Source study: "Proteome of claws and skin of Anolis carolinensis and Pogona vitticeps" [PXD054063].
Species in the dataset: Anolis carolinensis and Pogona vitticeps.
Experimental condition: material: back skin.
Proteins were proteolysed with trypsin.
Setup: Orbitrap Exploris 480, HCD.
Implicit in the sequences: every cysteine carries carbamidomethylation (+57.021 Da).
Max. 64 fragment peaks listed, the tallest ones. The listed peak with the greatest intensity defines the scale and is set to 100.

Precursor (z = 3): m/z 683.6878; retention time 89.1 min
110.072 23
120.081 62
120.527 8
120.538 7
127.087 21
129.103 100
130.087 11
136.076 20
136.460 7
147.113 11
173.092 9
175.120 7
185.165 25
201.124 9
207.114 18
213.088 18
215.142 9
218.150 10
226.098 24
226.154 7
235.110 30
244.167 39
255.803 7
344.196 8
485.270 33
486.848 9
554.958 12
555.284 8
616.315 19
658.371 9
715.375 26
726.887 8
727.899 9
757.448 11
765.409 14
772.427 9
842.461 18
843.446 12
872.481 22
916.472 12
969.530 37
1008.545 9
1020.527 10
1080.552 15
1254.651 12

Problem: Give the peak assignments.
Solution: 147.11: y1, 244.17: y2, 658.37: y6, 757.45: y7, 872.48: y8, 969.53: y9, 485.27: y9++, 1254.65: y12, 765.41: y14++, 842.46: y16++, 235.11: b2, 129.10: y1-H2O, 130.09: y1-NH3, 226.15: y2-H2O, 207.11: a2, 201.12: int SL, 213.09: int PD, 616.32: int PGFKAD, 120.08: F immonium

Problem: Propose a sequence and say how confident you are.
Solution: FSMPGFKADVPDVDVSLPK
P(correct): 99%